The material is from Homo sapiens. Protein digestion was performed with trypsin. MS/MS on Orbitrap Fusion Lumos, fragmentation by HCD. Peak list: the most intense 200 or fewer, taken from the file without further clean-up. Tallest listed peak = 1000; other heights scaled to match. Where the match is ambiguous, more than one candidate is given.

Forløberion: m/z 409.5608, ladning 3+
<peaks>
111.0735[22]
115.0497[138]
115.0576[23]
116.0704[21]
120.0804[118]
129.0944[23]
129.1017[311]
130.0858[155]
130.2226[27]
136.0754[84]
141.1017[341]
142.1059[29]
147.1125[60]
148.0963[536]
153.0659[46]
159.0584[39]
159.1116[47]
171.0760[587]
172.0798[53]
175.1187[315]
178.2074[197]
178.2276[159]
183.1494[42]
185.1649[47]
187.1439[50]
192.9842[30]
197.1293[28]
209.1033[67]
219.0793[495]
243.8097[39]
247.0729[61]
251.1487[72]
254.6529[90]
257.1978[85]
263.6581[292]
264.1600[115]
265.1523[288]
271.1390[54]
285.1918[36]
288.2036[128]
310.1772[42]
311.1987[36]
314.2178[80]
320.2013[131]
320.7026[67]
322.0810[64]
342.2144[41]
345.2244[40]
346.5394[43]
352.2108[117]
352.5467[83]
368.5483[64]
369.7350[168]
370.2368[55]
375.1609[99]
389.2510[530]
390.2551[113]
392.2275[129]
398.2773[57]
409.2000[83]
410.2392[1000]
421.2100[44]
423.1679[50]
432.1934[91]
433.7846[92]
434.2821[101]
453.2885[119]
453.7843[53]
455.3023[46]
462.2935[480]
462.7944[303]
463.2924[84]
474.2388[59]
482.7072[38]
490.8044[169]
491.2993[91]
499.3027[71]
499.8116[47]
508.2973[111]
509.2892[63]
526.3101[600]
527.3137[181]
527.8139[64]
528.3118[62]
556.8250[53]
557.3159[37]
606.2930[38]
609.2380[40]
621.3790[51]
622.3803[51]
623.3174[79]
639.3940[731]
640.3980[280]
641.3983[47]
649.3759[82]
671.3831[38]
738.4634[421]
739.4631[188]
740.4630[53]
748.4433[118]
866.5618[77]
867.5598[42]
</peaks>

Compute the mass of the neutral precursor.
Result 1225.661 Da; calc: (m/z − 1.00728) × 3.

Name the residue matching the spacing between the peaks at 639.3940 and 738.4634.
Measured gap 99.0694 versus residue mass 99.0684: a match to valine (V).

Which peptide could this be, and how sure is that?
DMK[GG]VLHTIR
Certainty: 0.99

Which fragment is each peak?
175.12 → y1
288.20 → y2
389.25 → y3
526.31 → y4
263.66 → y4^2
639.39 → y5
320.20 → y5^2
738.46 → y6
369.74 → y6^2
490.80 → y7^2
247.07 → b2
508.30 → y4-H2O
254.65 → y4-H2O^2
621.38 → y5-H2O
311.20 → y5-H2O^2
219.08 → a2
251.15 → int LH
314.22 → int K[GG]V-CO
342.21 → int K[GG]V
264.16 → y4^2 M+1
320.70 → y5^2 M+1
370.24 → y6^2 M+1
390.26 → y3 M+1
527.31 → y4 M+1
640.40 → y5 M+1
641.40 → y5 M+2
739.46 → y6 M+1
740.46 → y6 M+2

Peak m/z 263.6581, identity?
At m/z 263.6581: y4^2, corresponding to the last 4 residues (HTIR), charge 2+.

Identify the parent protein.
WD repeat domain phosphoinositide-interacting protein 2 (WIPI2, Q9Y4P8), residues 144 to 152.

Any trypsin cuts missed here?
Zero.